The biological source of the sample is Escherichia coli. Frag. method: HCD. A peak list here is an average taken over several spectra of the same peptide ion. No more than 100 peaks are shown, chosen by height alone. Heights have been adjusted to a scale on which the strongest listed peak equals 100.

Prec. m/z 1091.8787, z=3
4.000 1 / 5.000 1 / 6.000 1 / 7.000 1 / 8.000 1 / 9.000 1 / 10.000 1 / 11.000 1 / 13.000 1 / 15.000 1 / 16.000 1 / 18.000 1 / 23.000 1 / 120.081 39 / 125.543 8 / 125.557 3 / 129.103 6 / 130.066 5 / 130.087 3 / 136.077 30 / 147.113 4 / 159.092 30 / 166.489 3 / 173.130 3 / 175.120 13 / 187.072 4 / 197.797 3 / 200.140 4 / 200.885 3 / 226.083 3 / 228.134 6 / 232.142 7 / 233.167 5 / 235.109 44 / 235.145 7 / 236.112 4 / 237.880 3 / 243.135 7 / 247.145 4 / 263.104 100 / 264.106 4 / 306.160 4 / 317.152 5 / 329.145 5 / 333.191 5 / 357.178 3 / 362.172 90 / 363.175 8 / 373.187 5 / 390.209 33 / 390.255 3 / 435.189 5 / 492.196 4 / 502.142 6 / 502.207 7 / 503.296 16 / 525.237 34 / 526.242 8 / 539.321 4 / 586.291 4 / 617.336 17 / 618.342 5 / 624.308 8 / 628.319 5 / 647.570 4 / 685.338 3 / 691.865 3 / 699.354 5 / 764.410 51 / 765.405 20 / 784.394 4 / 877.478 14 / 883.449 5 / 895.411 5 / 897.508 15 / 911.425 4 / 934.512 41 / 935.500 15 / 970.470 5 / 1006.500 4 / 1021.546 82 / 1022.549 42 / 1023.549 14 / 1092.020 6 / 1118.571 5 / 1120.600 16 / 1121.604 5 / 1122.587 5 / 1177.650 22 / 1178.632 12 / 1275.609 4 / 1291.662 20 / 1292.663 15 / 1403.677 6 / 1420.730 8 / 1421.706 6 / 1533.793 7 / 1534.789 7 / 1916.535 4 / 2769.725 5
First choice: DFVYVGDVADVNLWFLENGVSGIFNLGTGR
Probability: 99%
Modified residues: none
Chemical formula: C151H221N37O45
Share of listed intensity explained: 82%
From protein: ADP-L-glycero-D-manno-heptose-6-epimerase (hldD, P67910)
Residues: 210-239
Order not fixed by the main ion series: D1-F2, G6-V8, A9-F15
Matched peaks: [(120.081, "imm(F)"), (136.077, "imm(Y)"), (159.092, "imm(W)"), (175.120, "y1"), (187.072, "int(AD)"), (200.140, "int(NL-CO)"), (228.134, "int(NL)"), (232.142, "y2"), (235.109, "a2"), (236.112, "a2 iso1"), (243.135, "int(LE)"), (247.145, "int(FV)"), (263.104, "b2"), (264.106, "b2 iso1"), (329.145, "int(DVN)"), (333.191, "y3"), (357.178, "int(LEN)"), (362.172, "b3"), (363.175, "b3 iso1"), (373.187, "y4-NH3"), (390.209, "y4"), (435.189, "int(YVGD)"), (503.296, "y5"), (525.237, "b4"), (526.242, "b4 iso1"), (617.336, "y6"), (618.342, "y6 iso1"), (624.308, "b5"), (764.410, "y7"), (765.405, "y7 iso1"), (877.478, "y8"), (895.411, "b8"), (934.512, "y9"), (935.500, "y9 iso1"), (1021.546, "y10"), (1022.549, "y10 iso1"), (1023.549, "y10 iso2"), (1120.600, "y11"), (1121.604, "y11 iso1"), (1177.650, "y12"), (1291.662, "y13"), (1292.663, "y13 iso1"), (1403.677, "y14-NH3"), (1420.730, "y14"), (1533.793, "y15"), (1534.789, "y15 iso1")]